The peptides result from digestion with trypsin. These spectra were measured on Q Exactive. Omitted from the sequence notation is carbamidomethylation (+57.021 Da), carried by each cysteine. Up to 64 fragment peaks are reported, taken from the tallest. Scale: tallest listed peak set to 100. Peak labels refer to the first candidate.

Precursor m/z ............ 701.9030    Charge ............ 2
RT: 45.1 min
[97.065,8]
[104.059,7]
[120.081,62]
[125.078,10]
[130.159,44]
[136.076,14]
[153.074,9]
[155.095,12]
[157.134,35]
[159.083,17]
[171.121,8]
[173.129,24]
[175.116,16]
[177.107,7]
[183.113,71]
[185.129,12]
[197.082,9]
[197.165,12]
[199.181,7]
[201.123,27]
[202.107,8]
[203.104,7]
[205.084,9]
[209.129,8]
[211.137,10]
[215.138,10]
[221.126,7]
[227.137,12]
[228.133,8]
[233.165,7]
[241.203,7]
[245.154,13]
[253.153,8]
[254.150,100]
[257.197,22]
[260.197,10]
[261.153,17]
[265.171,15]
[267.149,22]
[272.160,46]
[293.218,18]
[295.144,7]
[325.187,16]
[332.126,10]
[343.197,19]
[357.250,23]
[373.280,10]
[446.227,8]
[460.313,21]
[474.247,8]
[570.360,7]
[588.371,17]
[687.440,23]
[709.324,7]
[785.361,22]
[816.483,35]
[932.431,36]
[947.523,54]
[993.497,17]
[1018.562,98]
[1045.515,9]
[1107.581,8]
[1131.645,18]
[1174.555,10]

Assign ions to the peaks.
157.134  AI-28 internal
173.129  a2
183.113  b2-18
185.129  AI internal
201.123  b2
228.133  VQ internal
254.150  b3-18
260.197  y2
272.160  b3
332.126  AME internal
343.197  SAIA internal
373.280  y3
460.313  y4
570.360  y5-18
588.371  y5
687.440  y6
816.483  y7
947.523  y8
1018.562  y9
1131.645  y10

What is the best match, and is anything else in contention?
- ISAIAMEVQSLLK, probability 99%
Further peaks fit a co-eluting peptide: KGDNAPMAFIELV/2 at m/z 702.86, with b8 785.361, b9 932.431, b10 1045.515, b11 1174.555